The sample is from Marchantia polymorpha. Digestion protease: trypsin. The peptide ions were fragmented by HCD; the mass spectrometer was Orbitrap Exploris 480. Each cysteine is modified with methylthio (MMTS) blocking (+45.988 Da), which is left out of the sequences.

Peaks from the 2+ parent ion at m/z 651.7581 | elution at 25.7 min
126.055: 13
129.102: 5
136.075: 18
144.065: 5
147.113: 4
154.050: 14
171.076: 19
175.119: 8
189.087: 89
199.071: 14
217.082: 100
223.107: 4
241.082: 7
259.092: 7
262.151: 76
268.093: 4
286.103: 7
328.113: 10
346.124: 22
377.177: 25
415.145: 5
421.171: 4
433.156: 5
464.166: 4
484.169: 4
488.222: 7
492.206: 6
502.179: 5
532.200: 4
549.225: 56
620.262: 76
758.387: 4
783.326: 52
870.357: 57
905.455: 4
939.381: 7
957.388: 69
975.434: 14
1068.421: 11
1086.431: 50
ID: SEESSYAGDDSR
Match probability: 0.99
Modifications: none
Formula: C50H75N15O26
Monoisotopic mass: 1301.5008 Da
Mass error: +0.7 ppm
Intensity explained: 87%
Cleavages seen: 10 of 11
Precursor neutral mass: 1301.502 Da
Order not fixed by the main ion series: S1-E2
Fragment ions:
126.055: 13 = ?
129.102: 5 = ?
136.075: 18 = immonium Y
144.065: 5 = ?
147.113: 4 = ?
154.050: 14 = ?
171.076: 19 = ?
175.119: 8 = y1
189.087: 89 = a2
199.071: 14 = b2-H2O
217.082: 100 = b2
223.107: 4 = ?
241.082: 7 = int EE-H2O
259.092: 7 = int EE
262.151: 76 = y2
268.093: 4 = ?
286.103: 7 = ?
328.113: 10 = b3-H2O
346.124: 22 = b3
377.177: 25 = y3
415.145: 5 = b4-H2O
421.171: 4 = ?
433.156: 5 = b4
464.166: 4 = ?
484.169: 4 = ?
488.222: 7 = ?
492.206: 6 = y4
502.179: 5 = b5-H2O
532.200: 4 = y5-NH3
549.225: 56 = y5
620.262: 76 = y6
758.387: 4 = ?
783.326: 52 = y7
870.357: 57 = y8
905.455: 4 = ?
939.381: 7 = y9-H2O
957.388: 69 = y9
975.434: 14 = ?
1068.421: 11 = y10-H2O
1086.431: 50 = y10